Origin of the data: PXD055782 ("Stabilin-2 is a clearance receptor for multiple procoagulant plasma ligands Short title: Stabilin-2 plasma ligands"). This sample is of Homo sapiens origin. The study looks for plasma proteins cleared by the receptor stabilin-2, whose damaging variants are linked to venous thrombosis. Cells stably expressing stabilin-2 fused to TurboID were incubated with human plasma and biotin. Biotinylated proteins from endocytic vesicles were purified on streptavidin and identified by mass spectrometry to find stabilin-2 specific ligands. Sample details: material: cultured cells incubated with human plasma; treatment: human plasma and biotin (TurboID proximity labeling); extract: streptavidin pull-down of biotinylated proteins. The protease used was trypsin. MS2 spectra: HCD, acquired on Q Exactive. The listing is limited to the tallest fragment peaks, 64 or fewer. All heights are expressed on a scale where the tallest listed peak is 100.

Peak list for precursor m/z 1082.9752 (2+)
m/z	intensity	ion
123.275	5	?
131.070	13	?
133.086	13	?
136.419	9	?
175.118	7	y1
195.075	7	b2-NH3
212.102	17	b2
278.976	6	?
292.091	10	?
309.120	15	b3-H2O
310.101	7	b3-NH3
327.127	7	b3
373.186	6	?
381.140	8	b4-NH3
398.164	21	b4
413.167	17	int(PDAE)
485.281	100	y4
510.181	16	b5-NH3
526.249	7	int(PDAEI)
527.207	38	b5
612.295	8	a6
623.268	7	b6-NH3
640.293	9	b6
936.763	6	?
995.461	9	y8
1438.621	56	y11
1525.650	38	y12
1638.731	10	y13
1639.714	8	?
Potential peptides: {"NPDAEISPWC(cam)YTMDPNVR": "confident"}
Modified residues: carbamidomethylation on C10 | Cleavages seen: 9 of 17 | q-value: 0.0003 | Species: Homo sapiens | Observed mass: 2163.936 Da | Order not fixed by the main ion series: N1-P2, P8-C10, Y11-D14, P15-V17